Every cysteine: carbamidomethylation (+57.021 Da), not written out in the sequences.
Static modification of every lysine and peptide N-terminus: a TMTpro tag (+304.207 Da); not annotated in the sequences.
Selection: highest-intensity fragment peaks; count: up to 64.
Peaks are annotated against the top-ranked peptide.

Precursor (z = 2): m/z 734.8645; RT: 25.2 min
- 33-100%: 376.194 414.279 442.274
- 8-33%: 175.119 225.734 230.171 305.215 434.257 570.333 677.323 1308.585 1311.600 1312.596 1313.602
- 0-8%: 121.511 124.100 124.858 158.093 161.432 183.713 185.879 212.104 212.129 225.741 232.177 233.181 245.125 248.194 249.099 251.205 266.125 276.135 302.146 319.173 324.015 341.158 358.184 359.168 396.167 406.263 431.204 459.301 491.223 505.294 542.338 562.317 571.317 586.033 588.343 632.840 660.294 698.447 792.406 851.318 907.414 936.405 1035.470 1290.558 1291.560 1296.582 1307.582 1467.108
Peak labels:
- y1, 175.119
- y3, 319.173
- y4, 376.194
- y5, 491.223
- y7, 677.323
- y9, 907.414
- y10, 1035.470
- b1, 434.257
- b2, 562.317
- b4, 792.406
- y1-NH3, 158.093
- y2-NH3, 245.125
- y3-NH3, 302.146
- y4-H2O, 358.184
- y4-NH3, 359.168
- y7-NH3, 660.294
- a1, 406.263
- whole tag, 305.215
Candidate: EQTESVDGGSR (confidence 99%)
Chemical formula: C52[13C]7H98N16[15N]2O25
Monoisotopic mass: 1467.7126 Da
Error: +1.3 ppm
Matched intensity: 44%
Bonds covered: 7 of 10
Protein: Zinc finger CCCH type containing 13 (Zc3h13, E9PSN4)
Taxon: Rattus norvegicus
Residues whose order the peaks leave open: T3-E4, S5-V6, G9-S10

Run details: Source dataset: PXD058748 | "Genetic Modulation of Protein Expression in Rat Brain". The material is from Rattus norvegicus. Conditions of this sample: material: whole brain. Protease: trypsin. The instrument was Orbitrap Fusion, and the fragmentation method was HCD.